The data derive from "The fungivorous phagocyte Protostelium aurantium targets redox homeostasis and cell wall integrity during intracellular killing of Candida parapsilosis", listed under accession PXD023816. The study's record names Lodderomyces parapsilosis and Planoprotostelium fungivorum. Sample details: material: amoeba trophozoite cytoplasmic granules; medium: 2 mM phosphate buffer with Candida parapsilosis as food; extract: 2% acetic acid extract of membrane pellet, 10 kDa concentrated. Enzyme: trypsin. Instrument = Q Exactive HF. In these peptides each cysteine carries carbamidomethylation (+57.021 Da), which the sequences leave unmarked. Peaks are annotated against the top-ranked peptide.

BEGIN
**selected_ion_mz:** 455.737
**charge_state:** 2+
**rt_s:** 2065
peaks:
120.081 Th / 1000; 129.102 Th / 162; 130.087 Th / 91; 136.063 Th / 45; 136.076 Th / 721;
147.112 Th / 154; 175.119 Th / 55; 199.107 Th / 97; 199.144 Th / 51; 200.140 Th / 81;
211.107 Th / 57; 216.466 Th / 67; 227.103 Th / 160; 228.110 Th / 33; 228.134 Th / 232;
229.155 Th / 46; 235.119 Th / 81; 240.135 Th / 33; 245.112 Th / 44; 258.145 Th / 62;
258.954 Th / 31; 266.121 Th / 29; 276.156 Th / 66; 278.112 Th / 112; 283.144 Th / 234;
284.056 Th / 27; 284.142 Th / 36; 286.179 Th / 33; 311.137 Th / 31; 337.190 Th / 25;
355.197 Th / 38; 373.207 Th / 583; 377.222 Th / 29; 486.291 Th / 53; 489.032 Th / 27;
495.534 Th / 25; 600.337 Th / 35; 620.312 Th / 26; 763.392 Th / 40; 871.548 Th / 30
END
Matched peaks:
m/z 120.081: F immonium
m/z 136.076: Y immonium
m/z 373.207: y3
m/z 283.144: a2
m/z 228.134: internal NI
m/z 129.102: y1-H2O
m/z 227.103: internal PE
m/z 147.112: y1
m/z 278.112: internal YN
m/z 199.107: internal PE-CO
m/z 130.087: y1-NH3
m/z 200.140: internal NI-CO
m/z 276.156: y2
m/z 258.145: y2-H2O
m/z 486.291: y4
m/z 763.392: y6
m/z 355.197: y3-H2O
m/z 600.337: y5
m/z 311.137: b2
Putative peptide: FYNIPEK
Conf.: 0.99
Alternatives: none close
Mods: none | Chemical formula: C44H63N9O12 | Theoretical neutral mass: 909.4596 Da | Matched intensity: 83% | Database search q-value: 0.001 | Taxon: Planoprotostelium fungivorum | Residues the ladder does not order: none